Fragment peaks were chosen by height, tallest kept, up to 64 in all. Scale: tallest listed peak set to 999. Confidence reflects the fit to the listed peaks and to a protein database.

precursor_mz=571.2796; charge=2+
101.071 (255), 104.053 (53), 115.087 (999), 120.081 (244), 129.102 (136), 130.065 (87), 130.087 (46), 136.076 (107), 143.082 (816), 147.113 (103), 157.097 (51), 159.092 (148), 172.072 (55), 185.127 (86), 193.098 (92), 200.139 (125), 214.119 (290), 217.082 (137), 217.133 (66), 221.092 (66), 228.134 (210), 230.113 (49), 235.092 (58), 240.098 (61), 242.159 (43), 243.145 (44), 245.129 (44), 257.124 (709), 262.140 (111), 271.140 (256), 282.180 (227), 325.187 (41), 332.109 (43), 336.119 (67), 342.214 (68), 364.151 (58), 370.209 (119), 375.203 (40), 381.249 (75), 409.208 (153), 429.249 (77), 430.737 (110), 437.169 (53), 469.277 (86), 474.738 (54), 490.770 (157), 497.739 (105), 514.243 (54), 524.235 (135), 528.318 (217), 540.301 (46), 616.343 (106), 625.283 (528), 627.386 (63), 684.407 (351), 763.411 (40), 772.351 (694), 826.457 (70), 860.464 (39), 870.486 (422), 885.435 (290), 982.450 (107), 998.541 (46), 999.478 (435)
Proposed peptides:
1. (+43.01)-VNLFTDFDK	99%
Mods: carbamylation on the N-terminus
Elemental formula: C52H76N12O17
Precursor mass error: -0.4 ppm
Explained intensity: 59%
Bond coverage: 8 of 8
Peak identities:
101.071 255 none
104.053 53 none
115.087 999 a1
120.081 244 imm(F)
129.102 136 y1-H2O
130.065 87 none
130.087 46 y1-NH3
136.076 107 none
143.082 816 b1
147.113 103 y1
157.097 51 none
159.092 148 none
172.072 55 none
185.127 86 none
193.098 92 none
200.139 125 internal NL-CO
214.119 290 none
217.082 137 internal TD
217.133 66 none
221.092 66 none
228.134 210 internal NL
230.113 49 none
235.092 58 none
240.098 61 b2-NH3
242.159 43 none
243.145 44 none
245.129 44 none
257.124 709 b2
262.140 111 y2
271.140 256 none
282.180 227 none
325.187 41 none
332.109 43 none
336.119 67 none
342.214 68 a3
364.151 58 internal FTD
370.209 119 b3
375.203 40 internal NLF
381.249 75 none
409.208 153 y3
429.249 77 none
430.737 110 none
437.169 53 none
469.277 86 none
474.738 54 none
490.770 157 none
497.739 105 none
514.243 54 none
524.235 135 y4
528.318 217 none
540.301 46 none
616.343 106 none
625.283 528 y5
627.386 63 none
684.407 351 none
763.411 40 none
772.351 694 y6
826.457 70 none
860.464 39 none
870.486 422 none
885.435 290 y7
982.450 107 y8-NH3
998.541 46 none
999.478 435 y8

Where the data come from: Source organism: Homo sapiens. Sample conditions: material: cells; strain: 143B.TK- and its rho0 derivative (mixed); method: SILAC labelling, Q Exactive; silac mix: rho0 cells versus parental 143B.TK- cells. The protease used was trypsin. Dissociation method: HCD.